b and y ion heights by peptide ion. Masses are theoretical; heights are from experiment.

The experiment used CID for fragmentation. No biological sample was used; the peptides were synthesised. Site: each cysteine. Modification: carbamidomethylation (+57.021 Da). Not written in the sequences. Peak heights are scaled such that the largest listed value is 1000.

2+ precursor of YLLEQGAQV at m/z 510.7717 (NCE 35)
[246.1448,51] "y2";[277.1547,147] "b2";[317.1819,14] "y3";[374.2034,119] "y4";[390.2387,87] "b3";[502.2620,1000] "y5";[519.2813,111] "b4";[631.3046,68] "y6"
[647.3399,184] "b5";[704.3614,18] "b6";[744.3887,25] "y7";[775.3985,97] "b7";[857.4727,17] "y8";[903.4570,198] "b8"

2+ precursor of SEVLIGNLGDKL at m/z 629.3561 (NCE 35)
[217.0819,128] "b2";[260.1969,53] "y2";[316.1503,273] "b3";[330.1898,9] "y6 2+";[358.7005,1] "y7 2+";[375.2238,55] "y3";[415.2425,8] "y8 2+";[429.2344,383] "b4"
[432.2453,175] "y4";[471.7846,5] "y9 2+";[521.3188,137] "y10 2+";[542.3184,753] "b5";[545.3293,94] "y5";[563.8088,196] "b11 2+";[599.3399,88] "b6";[659.3723,119] "y6"
[713.3828,65] "b7";[716.3937,1000] "y7";[826.4669,124] "b8";[829.4778,384] "y8";[883.4883,37] "b9";[942.5618,254] "y9";[998.5153,131] "b10";[1041.6302,128] "y10"
[1126.6102,161] "b11";[1170.6729,1] "y11"

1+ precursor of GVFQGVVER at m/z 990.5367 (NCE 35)
[304.1616,202] "y2";[304.1656,202] "b3";[403.2299,369] "y3";[432.2242,501] "b4";[489.2456,436] "b5";[502.2984,219] "y4";[559.3198,894] "y5";[588.3140,791] "b6"
[687.3784,1000] "y6";[687.3824,1000] "b7";[816.4250,379] "b8";[834.4468,632] "y7";[933.5153,125] "y8"

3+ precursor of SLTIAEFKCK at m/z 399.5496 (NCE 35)
[201.1234,154] "b2";[218.1228,11] "y3 2+";[291.6570,86] "y4 2+";[302.1711,14] "b3";[307.1435,210] "y2";[356.1783,5] "y5 2+";[391.6969,20] "y6 2+";[415.2551,2] "b4"
[435.2384,1] "y3";[448.2390,55] "y7 2+";[486.2922,4] "b5";[498.7628,1000] "y8 2+";[525.7681,17] "b9 2+";[555.3048,12] "y9 2+";[582.3068,3] "y4";[615.3348,1] "b6"
[711.3494,1] "y5";[782.3865,3] "y6"